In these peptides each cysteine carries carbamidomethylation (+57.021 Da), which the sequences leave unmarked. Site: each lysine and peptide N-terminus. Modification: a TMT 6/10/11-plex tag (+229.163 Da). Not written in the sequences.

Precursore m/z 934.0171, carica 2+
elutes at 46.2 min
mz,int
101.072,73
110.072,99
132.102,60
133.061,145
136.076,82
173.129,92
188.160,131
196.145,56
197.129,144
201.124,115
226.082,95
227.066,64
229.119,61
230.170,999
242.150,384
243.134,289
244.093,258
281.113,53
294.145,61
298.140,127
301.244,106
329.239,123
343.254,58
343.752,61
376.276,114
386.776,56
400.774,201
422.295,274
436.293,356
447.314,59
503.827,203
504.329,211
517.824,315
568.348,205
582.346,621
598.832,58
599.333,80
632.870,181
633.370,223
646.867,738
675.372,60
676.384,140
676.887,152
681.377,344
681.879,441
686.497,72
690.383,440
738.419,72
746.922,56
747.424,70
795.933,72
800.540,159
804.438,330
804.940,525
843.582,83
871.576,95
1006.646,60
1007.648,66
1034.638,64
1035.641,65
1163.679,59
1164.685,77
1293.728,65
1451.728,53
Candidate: VKNAYEESLDQL - 0.99
Monoisotopic mass: 1866.0140 Da; Error: +3.0 ppm; Intensity explained: 58%; Bond coverage: 11 of 11; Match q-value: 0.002; Protein: Myosin-4 (Myh4, Q5SX39); Organism: Mus musculus; Cleavage: one end was not made by the enzyme
Explained peaks: 101.07: Imm-Q, 132.10: y1+, 136.08: Imm-Y, 230.17: whole tag, 242.15: y2-H2O+, 243.13: y2-NH3+, 301.24: a1+, 329.24: b1+, 582.35: b6++, 646.87: b7++, 681.38: b8-H2O++, 681.88: b8-H2O++ iso1, 686.50: b2+, 690.38: b8++, 746.92: b9++, 747.42: b9++ iso1, 800.54: b3+, 804.44: b10++, 804.94: b10++ iso1, 843.58: a4+, 871.58: b4+, 1006.65: a5+, 1007.65: a5+ iso1, 1034.64: b5+, 1035.64: b5+ iso1, 1163.68: b6+, 1164.69: b6+ iso1

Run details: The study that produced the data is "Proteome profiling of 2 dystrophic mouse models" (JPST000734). Origin (species): Mus musculus. The sample: strain: C57BL/6 background; material: tibialis anterior muscle; health: mixed: healthy and Duchenne muscular dystrophy models; time: 80 weeks of age; multiplexed genotypes: wild type, mdx, mdx52 (3 mice each); fraction: IEF fraction 32. The proteins underwent trypsin digestion. Recorded with HCD fragmentation (instrument: Q Exactive).